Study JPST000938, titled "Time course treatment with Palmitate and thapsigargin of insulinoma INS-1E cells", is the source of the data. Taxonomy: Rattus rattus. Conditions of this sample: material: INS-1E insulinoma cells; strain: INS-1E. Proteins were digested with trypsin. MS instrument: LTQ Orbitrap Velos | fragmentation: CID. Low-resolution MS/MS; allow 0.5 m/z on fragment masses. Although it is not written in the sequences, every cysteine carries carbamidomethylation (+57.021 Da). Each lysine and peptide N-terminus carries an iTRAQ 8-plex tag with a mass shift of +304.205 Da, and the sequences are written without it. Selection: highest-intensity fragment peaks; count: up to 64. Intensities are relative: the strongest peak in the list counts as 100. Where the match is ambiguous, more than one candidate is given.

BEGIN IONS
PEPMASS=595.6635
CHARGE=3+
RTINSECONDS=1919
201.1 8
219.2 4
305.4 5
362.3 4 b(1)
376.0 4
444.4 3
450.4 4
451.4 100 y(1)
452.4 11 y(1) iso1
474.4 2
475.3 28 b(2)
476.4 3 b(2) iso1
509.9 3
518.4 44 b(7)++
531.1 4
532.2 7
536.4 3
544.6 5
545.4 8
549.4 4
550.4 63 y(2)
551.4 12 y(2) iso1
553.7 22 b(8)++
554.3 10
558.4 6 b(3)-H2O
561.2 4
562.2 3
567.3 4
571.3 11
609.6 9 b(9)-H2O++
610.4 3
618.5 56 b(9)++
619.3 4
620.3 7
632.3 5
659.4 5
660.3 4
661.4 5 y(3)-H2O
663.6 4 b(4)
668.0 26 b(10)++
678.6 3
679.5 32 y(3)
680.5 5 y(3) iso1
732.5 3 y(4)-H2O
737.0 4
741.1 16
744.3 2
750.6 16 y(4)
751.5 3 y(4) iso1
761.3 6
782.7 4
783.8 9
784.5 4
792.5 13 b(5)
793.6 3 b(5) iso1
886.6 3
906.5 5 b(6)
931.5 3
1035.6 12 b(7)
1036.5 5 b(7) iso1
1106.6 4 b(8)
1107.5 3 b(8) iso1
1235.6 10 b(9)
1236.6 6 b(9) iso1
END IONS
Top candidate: GITSENEAEVK
Probability correct: 99%
Modified residues: only the fixed ones
Molecular formula: C62[13C]14H129N19[15N]2O27
Error: -5.1 ppm
Explained intensity: 74%
Bonds covered: 9 of 10
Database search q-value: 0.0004